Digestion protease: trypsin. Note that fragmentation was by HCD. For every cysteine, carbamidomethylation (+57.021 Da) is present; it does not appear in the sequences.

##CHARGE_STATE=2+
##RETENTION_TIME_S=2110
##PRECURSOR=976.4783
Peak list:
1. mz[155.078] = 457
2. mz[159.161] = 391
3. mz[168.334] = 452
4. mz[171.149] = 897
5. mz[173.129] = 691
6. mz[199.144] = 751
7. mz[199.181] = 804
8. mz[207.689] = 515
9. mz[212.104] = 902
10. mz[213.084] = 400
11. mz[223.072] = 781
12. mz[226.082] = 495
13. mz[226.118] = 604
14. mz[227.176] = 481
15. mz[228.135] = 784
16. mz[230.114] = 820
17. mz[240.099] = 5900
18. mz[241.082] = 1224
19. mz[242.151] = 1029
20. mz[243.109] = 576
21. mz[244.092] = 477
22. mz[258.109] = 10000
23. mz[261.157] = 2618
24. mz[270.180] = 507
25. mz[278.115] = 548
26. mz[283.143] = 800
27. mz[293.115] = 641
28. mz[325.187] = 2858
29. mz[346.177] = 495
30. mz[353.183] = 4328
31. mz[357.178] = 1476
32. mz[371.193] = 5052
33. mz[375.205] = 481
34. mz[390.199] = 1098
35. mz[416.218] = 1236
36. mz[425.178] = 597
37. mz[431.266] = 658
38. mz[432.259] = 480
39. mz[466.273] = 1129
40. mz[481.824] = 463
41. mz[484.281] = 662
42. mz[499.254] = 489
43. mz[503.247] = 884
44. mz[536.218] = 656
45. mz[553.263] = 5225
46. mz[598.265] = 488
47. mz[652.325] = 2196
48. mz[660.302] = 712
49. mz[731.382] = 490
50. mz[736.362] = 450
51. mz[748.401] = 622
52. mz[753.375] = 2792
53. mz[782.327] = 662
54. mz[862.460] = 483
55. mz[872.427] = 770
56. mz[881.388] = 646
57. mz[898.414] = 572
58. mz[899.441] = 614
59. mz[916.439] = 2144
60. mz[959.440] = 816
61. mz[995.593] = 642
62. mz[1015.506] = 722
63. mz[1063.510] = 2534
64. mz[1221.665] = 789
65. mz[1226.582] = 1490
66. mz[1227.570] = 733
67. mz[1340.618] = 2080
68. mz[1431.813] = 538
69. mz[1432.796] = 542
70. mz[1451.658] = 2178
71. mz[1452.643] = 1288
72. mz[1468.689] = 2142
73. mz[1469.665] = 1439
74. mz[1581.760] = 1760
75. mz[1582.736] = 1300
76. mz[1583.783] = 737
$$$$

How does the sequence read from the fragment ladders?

Given a precursor m/z of 976.4783 and a charge of 2+, the neutral mass equals 1950.942 Da.

Starting from water plus a proton (19.018), the y series reads from the C-terminus:
y2 261.157: +242.139 = perhaps E + L/I, or K + N (order unknown)
y3 390.199: +129.042 = E
y4 553.263: +163.064 = Y
y5 652.325: +99.062 = V
y6 753.375: +101.050 = T
y7 916.439: +163.064 = Y
y8 1063.510: +147.071 = F
y9 1226.582: +163.072 = Y
y10 1340.618: +114.036 = N
y11 1468.689: +128.071 = Q
y12 1581.760: +113.071 = L/I
How far from the last y ion to MH+? 370.19 = an open gap

b ladder from the N-terminus, baseline proton = 1.007:
b2 258.109: +257.102 = perhaps A + W, or C(+57.02) + P, or E + Q (order unknown)
b3 371.193: +113.084 = L/I
b4 484.281: +113.088 = L/I

The steps fix (257.102 Da)LLQNYFYTVYE(242.139 Da), where a mass stands for residues that they leave open. Mass does not tell L from I, so L stands for either.

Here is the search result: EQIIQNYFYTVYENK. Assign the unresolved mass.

- EQ: calculated 257.101, observed 257.102
- NK: calculated 242.138, observed 242.139
The whole peptide comes to 1950.936 Da, against 1950.942 measured.

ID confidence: 99%
Ion assignments: internal-II-CO = 199.181; internal-EN-H2O = 226.082; internal-II = 227.176; a2 = 230.114; b2-H2O = 240.099; b2-NH3 = 241.082; internal-QI = 242.151; internal-QN = 243.109; internal-EN = 244.092; b2 = 258.109; y2 = 261.157; internal-NY = 278.115; internal-YE = 293.115; b3-H2O = 353.183; b3 = 371.193; y3 = 390.199; b4-H2O = 466.273; b4 = 484.281; y4 = 553.263; y5 = 652.325; y6-NH3 = 736.362; y6 = 753.375; b7-NH3 = 872.427; y7 = 916.439; y8 = 1063.510; y9 = 1226.582; y10 = 1340.618; y11-NH3 = 1451.658; y11 = 1468.689; y12 = 1581.760